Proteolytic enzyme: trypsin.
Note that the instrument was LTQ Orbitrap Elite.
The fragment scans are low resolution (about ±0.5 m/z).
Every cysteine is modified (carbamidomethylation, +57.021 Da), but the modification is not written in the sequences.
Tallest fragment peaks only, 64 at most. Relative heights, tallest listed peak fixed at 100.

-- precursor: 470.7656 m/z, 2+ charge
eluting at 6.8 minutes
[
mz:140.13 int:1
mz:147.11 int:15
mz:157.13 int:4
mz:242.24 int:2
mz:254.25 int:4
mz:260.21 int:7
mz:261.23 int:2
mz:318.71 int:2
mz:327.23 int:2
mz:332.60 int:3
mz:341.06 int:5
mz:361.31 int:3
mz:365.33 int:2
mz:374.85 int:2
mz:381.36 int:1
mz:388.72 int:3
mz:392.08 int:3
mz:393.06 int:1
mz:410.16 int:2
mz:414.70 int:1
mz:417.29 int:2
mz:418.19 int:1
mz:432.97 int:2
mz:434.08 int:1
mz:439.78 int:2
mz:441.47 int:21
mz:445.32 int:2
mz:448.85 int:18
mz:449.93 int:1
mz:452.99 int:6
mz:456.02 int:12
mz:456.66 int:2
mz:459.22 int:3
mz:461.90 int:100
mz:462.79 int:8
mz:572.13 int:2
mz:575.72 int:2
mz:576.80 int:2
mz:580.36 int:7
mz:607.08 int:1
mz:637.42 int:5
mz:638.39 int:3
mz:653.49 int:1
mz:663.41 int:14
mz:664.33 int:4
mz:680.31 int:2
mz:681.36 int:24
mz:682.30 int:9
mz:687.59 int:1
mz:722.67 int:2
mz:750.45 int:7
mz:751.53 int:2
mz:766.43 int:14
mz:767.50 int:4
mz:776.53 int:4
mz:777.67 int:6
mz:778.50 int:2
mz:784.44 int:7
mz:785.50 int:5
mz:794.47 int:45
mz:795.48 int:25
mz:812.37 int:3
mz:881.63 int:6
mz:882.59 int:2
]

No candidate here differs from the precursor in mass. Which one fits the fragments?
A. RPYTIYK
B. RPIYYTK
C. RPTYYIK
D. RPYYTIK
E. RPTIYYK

D, namely RPYYTIK.

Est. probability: 0.99
Fragment annotation: 147.11 (y1), 260.21 (y2), 361.31 (y3), 784.44 (y6), 254.25 (b2), 580.36 (b4), 681.36 (b5), 794.47 (b6), 242.24 (y2-H2O), 663.41 (b5-H2O), 776.53 (b6-H2O), 766.43 (y6-H2O or a6), 461.90 (precursor-H2O 2+), 682.30 (b5 13C), 795.48 (b6 13C)